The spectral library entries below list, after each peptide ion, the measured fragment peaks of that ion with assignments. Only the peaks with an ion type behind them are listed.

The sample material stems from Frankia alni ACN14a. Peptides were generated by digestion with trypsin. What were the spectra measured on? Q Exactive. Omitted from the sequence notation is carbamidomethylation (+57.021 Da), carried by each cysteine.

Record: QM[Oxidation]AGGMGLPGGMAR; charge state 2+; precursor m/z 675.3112
    101.072 -> I=12 (a1+)
    175.119 -> I=44 (y1+)
    259.074 -> I=23 (b2-NH3+)
    276.103 -> I=12 (b2+)
    330.113 -> I=11 (b3-NH3+)
    387.133 -> I=10 (b4-NH3+)
    444.155 -> I=36 (b5-NH3+)
    571.268 -> I=11 (y6-NH3+)
    575.195 -> I=10 (b6-NH3+)
    588.293 -> I=100 (y6+)
    666.302 -> I=45 (parent-H2O++)
    758.400 -> I=45 (y8+)
    889.436 -> I=14 (y9+)
    946.461 -> I=16 (y10+)
    1003.483 -> I=28 (y11+)
    1074.521 -> I=42 (y12+)
Assignment confidence: secure

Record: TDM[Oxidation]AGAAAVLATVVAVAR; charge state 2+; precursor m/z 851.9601
    171.113 -> I=54 (internal AV)
    175.119 -> I=35 (y1+)
    201.124 -> I=10 (internal TV)
    219.080 -> I=15 (internal M[Oxidation]A)
    246.157 -> I=11 (y2+)
    263.072 -> I=9 (internal DM[Oxidation])
    364.117 -> I=23 (b3+)
    416.261 -> I=11 (y4+)
    435.156 -> I=9 (b4+)
    515.330 -> I=13 (y5+)
    545.200 -> I=14 (b6-H2O+)
    563.211 -> I=13 (b6+)
    570.250 -> I=13 (b7-CH4SO+)
    614.401 -> I=11 (y6+)
    616.236 -> I=12 (b7-H2O+)
    634.250 -> I=13 (b7+)
    687.273 -> I=11 (b8-H2O+)
    705.286 -> I=14 (b8+)
    715.449 -> I=29 (y7+)
    786.486 -> I=56 (y8+)
    899.571 -> I=98 (y9+)
    998.641 -> I=74 (y10+)
    1069.676 -> I=100 (y11+)
    1140.712 -> I=90 (y12+)
    1211.750 -> I=30 (y13+)
    1268.772 -> I=57 (y14+)
    1339.820 -> I=28 (y15+)
Assignment confidence: secure